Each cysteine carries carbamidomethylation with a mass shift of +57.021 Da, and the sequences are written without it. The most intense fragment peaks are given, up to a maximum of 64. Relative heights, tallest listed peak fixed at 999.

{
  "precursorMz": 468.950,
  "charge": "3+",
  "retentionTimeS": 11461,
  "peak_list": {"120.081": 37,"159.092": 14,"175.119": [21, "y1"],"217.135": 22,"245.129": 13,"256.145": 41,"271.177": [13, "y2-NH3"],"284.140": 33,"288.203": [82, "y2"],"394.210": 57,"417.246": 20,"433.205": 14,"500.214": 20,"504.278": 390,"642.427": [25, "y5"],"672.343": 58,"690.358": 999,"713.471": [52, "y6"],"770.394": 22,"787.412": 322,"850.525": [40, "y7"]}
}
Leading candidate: ALQELHALLQLR [fairly high, 90%]
Modifications: none
Monoisotopic mass: 1403.8249 Da
Precursor neutral mass: 1403.828 Da
Stretches of unproven order: A1-L5, L8-Q10

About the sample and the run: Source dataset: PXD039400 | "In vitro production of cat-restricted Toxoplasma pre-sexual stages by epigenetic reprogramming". Species listed for the study: Homo sapiens and Toxoplasma gondii RH. Conditions of this sample: strain: RH AP2XII-1 mAID / AP2XI-2 mAID; material: infected human foreskin fibroblast cells; genotype: AP2XII-1 and AP2XI-2 conditional double knockdown (auxin-inducible degron); treatment: indole-3-acetic acid (AP2 depletion); time: 48 h; medium: DMEM with 10% fetal bovine serum. The peptides result from digestion with trypsin. Analysis was carried out on Q Exactive HF.